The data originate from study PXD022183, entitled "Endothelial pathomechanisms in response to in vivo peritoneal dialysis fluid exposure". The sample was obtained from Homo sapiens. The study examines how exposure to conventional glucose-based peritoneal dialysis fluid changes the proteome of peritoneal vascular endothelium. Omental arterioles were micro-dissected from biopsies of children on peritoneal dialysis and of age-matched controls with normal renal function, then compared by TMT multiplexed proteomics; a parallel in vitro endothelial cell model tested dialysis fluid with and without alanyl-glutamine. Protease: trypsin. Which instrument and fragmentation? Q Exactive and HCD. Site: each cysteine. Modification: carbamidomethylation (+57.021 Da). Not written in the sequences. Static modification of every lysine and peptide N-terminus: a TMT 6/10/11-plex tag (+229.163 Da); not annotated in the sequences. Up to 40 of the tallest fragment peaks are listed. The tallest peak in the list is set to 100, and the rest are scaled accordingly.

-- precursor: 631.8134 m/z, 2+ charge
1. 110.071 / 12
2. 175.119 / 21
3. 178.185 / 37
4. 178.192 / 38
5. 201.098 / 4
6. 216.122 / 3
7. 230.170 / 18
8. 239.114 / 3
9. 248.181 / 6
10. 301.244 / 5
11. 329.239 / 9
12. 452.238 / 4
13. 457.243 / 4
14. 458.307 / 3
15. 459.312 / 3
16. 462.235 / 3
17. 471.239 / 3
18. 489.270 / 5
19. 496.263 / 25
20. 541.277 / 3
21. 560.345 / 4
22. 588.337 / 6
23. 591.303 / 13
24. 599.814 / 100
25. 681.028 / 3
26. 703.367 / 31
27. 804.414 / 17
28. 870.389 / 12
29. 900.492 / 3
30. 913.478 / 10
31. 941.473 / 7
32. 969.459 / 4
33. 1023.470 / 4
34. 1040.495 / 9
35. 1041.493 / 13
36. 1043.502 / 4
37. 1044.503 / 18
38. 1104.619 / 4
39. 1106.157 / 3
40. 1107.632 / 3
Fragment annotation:
mz,ion
599.814,parent-CH4SO++
703.367,b4
496.263,y4-CH4SO
175.119,y1
230.170,cleaved tag
804.414,b5
870.389,y7-CH4SO
110.071,imm(H)
913.478,a6
329.239,b1
941.473,b6
588.337,b3
301.244,a1
489.270,b2
560.345,a3
462.235,b6-H2O++
471.239,b6++
Putative peptide: VCVDTHM(ox)R
Assignment confidence: secure
PTMs: oxidation on M7
Molecular formula: C48[13C]4H88N15[15N]O16S2
Precursor error: +1.0 ppm
Share of listed intensity explained: 61%
Bonds covered: 7 of 7